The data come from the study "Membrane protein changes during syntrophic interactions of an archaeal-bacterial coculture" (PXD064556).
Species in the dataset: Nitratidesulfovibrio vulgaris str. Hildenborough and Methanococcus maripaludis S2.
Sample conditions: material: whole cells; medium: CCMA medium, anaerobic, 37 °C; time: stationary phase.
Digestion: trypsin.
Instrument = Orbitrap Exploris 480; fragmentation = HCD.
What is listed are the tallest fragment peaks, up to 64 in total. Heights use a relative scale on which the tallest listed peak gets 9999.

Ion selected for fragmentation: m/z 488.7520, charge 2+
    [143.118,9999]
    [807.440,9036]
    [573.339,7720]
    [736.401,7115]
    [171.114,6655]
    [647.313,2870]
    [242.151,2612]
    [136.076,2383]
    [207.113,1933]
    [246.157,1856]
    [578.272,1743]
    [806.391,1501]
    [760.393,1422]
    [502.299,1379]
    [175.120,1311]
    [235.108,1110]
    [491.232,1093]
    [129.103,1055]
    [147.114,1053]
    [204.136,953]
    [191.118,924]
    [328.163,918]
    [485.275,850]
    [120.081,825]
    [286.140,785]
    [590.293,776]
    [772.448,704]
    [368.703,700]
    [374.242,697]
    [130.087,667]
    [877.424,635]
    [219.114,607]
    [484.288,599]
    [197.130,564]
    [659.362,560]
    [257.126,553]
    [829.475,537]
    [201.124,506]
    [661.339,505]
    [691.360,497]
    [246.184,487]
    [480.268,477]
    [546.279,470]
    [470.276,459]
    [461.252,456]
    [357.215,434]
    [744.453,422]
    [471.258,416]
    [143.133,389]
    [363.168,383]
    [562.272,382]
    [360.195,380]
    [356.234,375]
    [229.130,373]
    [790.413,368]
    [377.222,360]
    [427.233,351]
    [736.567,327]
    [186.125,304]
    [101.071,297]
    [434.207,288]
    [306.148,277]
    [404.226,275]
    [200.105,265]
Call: VADISAGGMR (very high)
Formula: C39H69N13O14S
Precursor mass error: +8.9 ppm
Bonds covered: 5 of 9
Protein's organism: Nitratidesulfovibrio vulgaris
Observed mass: 975.489 Da
Fragment ions:
- a2, 143.118
- b2, 171.114
- y1, 175.120
- b3, 286.140
- y6, 578.272
- y7, 691.360
- y8, 806.391
- y9, 877.424
Likely co-fragmented peptide: GLAYAQQVK (2+, m/z 489.28): y1 147.114, b3 242.151, y2 246.184, y3 374.242, y4 502.299, y5 573.339, y6 736.401, y7 807.440